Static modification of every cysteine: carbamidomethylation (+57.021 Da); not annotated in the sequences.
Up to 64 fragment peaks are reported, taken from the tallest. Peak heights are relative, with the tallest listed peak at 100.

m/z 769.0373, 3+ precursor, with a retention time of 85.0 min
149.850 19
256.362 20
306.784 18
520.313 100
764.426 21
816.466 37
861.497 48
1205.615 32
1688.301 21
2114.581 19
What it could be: {"WQPDSVSVSNPSCPMIPLYK": 0.60}
Ions assigned:
520.31,y4
861.50,y7
1205.62,y10
764.43,y6

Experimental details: Species: Rattus norvegicus. The proteins underwent trypsin digestion. These are HCD spectra acquired on Orbitrap Exploris 480.